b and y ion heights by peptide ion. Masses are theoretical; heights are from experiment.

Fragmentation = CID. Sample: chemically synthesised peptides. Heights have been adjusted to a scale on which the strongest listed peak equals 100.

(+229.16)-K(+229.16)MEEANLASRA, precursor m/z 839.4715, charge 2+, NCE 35
316.180 / 2 <y6 2+>
404.225 / 2 <y4>
416.220 / 3 <y8 2+>
517.309 / 4 <y5>
524.299 / 4 <b5 2+>
581.321 / 36 <b6 2+>
587.428 / 27 <b1>
631.352 / 21 <y6>
637.863 / 31 <b7 2+>
673.381 / 30 <b8 2+>
702.389 / 41 <y7>
716.897 / 16 <b9 2+>
718.469 / 8 <b2>
794.948 / 100 <b10 2+>
847.511 / 11 <b3>
960.474 / 7 <y9>
976.554 / 28 <b4>
1047.591 / 5 <b5>
1091.515 / 23 <y10>
1161.634 / 10 <b6>
1274.718 / 7 <b7>
1345.755 / 7 <b8>
1432.787 / 4 <b9>

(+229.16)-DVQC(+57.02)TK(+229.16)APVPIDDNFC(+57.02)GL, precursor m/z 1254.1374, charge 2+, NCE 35
444.266 / 3 <b2>
572.324 / 7 <b3>
610.265 / 2 <y5>
729.413 / 43 <b9 2+>
732.355 / 6 <b4>
777.939 / 2 <b10 2+>
833.402 / 7 <b5>
834.481 / 18 <b11 2+>
840.319 / 2 <y7>
891.995 / 73 <b12 2+>
949.508 / 82 <b13 2+>
1006.530 / 24 <b14 2+>
1032.508 / 6 <y16 2+>
1050.456 / 66 <y9>
1080.064 / 27 <b15 2+>
1149.525 / 2 <y10>
1160.079 / 21 <b16 2+>
1188.590 / 21 <b17 2+>
1190.660 / 54 <b6>
1261.698 / 27 <b7>
1317.614 / 13 <y12>
1358.750 / 7 <b8>
1457.819 / 100 <b9>
1667.955 / 6 <b11>
1674.872 / 5 <y13>
1775.920 / 5 <y14>
1782.982 / 5 <b12>
1898.009 / 2 <b13>
1935.951 / 2 <y15>

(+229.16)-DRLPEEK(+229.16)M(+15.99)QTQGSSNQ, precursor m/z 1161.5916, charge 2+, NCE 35
345.197 / 7 <b1>
492.205 / 1 <y5>
501.298 / 10 <b2>
614.382 / 11 <b3>
620.263 / 3 <y6>
711.435 / 1 <b4>
721.311 / 4 <y7>
737.410 / 3 <b8 2+>
801.440 / 3 <b9 2+>
806.378 / 1 <y12 2+>
840.478 / 35 <b5>
849.370 / 1 <y8>
851.964 / 3 <b10 2+>
915.993 / 21 <b11 2+>
944.504 / 10 <b12 2+>
969.520 / 46 <b6>
988.020 / 10 <b13 2+>
989.497 / 100 <y15 2+>
996.405 / 1 <y9>
1031.536 / 8 <b14 2+>
1088.557 / 85 <b15 2+>
1326.778 / 13 <b7>
1353.663 / 18 <y10>
1473.814 / 4 <b8>
1482.706 / 15 <y11>
1601.872 / 3 <b9>
1702.920 / 1 <b10>
1708.801 / 7 <y13>
1821.885 / 3 <y14>
1977.986 / 6 <y15>

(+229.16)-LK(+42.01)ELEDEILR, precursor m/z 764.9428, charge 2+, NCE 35
288.203 / 3 <y2>
343.254 / 15 <b1>
401.287 / 17 <y3>
442.768 / 2 <b5 2+>
500.282 / 2 <b6 2+>
513.360 / 24 <b2>
530.330 / 80 <y4>
642.402 / 33 <b3>
645.357 / 22 <y5>
755.486 / 20 <b4>
774.399 / 4 <y6>
884.529 / 32 <b5>
887.483 / 29 <y7>
999.556 / 100 <b6>
1016.526 / 19 <y8>
1128.599 / 45 <b7>
1186.631 / 30 <y9>
1241.683 / 25 <b8>
1354.767 / 18 <b9>

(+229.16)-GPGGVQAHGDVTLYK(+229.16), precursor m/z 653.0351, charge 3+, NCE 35
287.192 / 2 <b1>
376.276 / 24 <y1>
377.239 / 3 <y4 2+>
441.266 / 1 <b3>
467.259 / 18 <b8 2+>
495.770 / 23 <b9 2+>
498.287 / 10 <b4>
539.339 / 61 <y2>
553.283 / 100 <b10 2+>
581.327 / 28 <y8 2+>
597.356 / 9 <b5>
602.817 / 76 <b11 2+>
616.845 / 6 <y9 2+>
709.883 / 22 <b13 2+>
725.414 / 19 <b6>
753.471 / 63 <y4>
791.415 / 13 <b14 2+>
796.451 / 45 <b7>
835.957 / 4 <y14 2+>
852.539 / 20 <y5>
933.510 / 3 <b8>
967.566 / 12 <y6>
1024.588 / 34 <y7>
1105.559 / 1 <b10>
1161.646 / 3 <y8>

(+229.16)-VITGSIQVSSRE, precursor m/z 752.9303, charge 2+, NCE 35
304.162 / 2 <y2>
329.239 / 93 <b1>
391.194 / 7 <y3>
442.323 / 56 <b2>
478.226 / 20 <y4>
543.370 / 32 <b3>
577.294 / 15 <y5>
600.392 / 12 <b4>
679.404 / 100 <b11 2+>
687.424 / 29 <b5>
705.353 / 37 <y6>
800.508 / 20 <b6>
818.437 / 12 <y7>
905.469 / 12 <y8>
928.567 / 39 <b7>
962.490 / 37 <y9>
1027.635 / 24 <b8>
1063.538 / 51 <y10>
1114.667 / 5 <b9>
1176.622 / 39 <y11>
1201.699 / 2 <b10>

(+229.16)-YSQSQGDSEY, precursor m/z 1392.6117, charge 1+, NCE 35
393.234 / 1 <b1>
480.266 / 3 <b2>
608.324 / 10 <b3>
695.356 / 7 <b4>
785.295 / 1 <y7>
823.415 / 13 <b5>
880.436 / 7 <b6>
995.463 / 100 <b7>
1000.385 / 1 <y9>
1082.495 / 13 <b8>
1211.538 / 46 <b9>

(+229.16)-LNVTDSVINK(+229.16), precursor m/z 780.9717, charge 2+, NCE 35
343.254 / 17 <b1>
376.276 / 19 <y1>
457.297 / 24 <b2>
490.319 / 29 <y2>
556.366 / 18 <b3>
603.403 / 26 <y3>
657.413 / 15 <b4>
702.471 / 13 <y4>
772.440 / 100 <b5>
789.503 / 63 <y5>
859.472 / 11 <b6>
904.530 / 13 <y6>
958.541 / 23 <b7>
1005.578 / 38 <y7>
1071.625 / 23 <b8>
1104.646 / 14 <y8>
1185.668 / 10 <b9>
1218.689 / 26 <y9>

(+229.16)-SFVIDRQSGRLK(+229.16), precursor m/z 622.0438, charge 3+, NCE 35
376.276 / 7 <y1>
459.290 / 2 <y6 2+>
474.279 / 2 <b6 2+>
489.360 / 7 <y2>
537.341 / 55 <y7 2+>
538.309 / 43 <b7 2+>
563.339 / 7 <b3>
594.854 / 12 <y8 2+>
610.335 / 100 <b9 2+>
676.423 / 2 <b4>
688.386 / 5 <b10 2+>
700.930 / 2 <y10 2+>
744.928 / 7 <b11 2+>
774.465 / 2 <y11 2+>
791.450 / 43 <b5>
917.573 / 2 <y6>

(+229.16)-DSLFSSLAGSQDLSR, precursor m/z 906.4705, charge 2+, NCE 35
262.151 / 2 <y2>
345.197 / 48 <b1>
375.235 / 67 <y3>
432.229 / 47 <b2>
473.751 / 1 <y9 2+>
490.262 / 9 <y4>
517.267 / 30 <y10 2+>
545.313 / 66 <b3>
618.321 / 7 <y5>
692.382 / 73 <b4>
705.353 / 14 <y6>
762.374 / 70 <y7>
779.414 / 43 <b5>
833.411 / 73 <y8>
866.446 / 45 <b6>
946.495 / 35 <y9>
979.530 / 54 <b7>
1033.527 / 57 <y10>
1050.567 / 82 <b8>
1107.588 / 25 <b9>
1120.559 / 100 <y11>
1194.620 / 13 <b10>
1267.628 / 88 <y12>
1322.679 / 11 <b11>
1380.712 / 25 <y13>
1437.706 / 87 <b12>
1467.744 / 69 <y14>
1550.790 / 9 <b13>
1637.822 / 14 <b14>

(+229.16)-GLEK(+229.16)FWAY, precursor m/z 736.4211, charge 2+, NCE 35
287.192 / 3 <b1>
400.276 / 5 <b2>
443.792 / 15 <b4 2+>
517.326 / 40 <b5 2+>
529.318 / 12 <b3>
610.366 / 65 <b6 2+>
645.884 / 100 <b7 2+>
886.576 / 3 <b4>
943.524 / 12 <y5>
1033.645 / 4 <b5>
1072.567 / 5 <y6>
1185.651 / 2 <y7>

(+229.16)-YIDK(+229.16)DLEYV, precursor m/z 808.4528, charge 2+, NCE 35
393.234 / 7 <b1>
489.805 / 4 <b4 2+>
498.284 / 3 <y6 2+>
506.318 / 4 <b2>
523.276 / 1 <y4>
547.318 / 90 <b5 2+>
603.860 / 24 <b6 2+>
621.345 / 38 <b3>
668.382 / 100 <b7 2+>
749.913 / 57 <b8 2+>
995.561 / 30 <y6>
1093.629 / 3 <b5>
1110.588 / 5 <y7>
1206.714 / 1 <b6>
1223.672 / 6 <y8>
1335.756 / 2 <b7>